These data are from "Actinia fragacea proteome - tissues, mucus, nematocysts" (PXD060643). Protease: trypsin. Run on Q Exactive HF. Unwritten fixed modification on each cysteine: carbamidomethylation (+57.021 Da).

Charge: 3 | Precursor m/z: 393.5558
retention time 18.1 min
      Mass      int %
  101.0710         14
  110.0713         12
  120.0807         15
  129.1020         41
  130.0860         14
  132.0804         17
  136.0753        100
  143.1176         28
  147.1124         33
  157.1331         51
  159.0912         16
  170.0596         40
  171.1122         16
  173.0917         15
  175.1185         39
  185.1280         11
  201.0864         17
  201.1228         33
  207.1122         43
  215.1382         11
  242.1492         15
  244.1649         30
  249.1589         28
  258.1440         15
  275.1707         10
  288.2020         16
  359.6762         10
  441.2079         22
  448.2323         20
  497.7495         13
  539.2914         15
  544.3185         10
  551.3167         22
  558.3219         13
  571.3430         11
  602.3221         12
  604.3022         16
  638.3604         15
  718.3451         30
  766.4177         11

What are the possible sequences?
VAELQVHGTPK - very high, 99%

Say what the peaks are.
imm Q 101.0710, imm H 110.0713, y1-H2O 129.1020, y1-NH3 130.0860, a2 143.1176, y1 147.1124, b2 171.1122, y2 244.1649, y5 539.2914, y6 638.3604, y7 766.4177

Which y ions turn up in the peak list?
y1, y2, y5, y6 and y7.

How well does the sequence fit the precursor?
The theoretical m/z is 393.5558, which gives an error of 0.0 ppm.

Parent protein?
Mucosa-associated lymphoid tissue lymphoma translocation protein 1-like (LOC116307519, A0A6P8J724, Actinia tenebrosa), residues 186 to 196.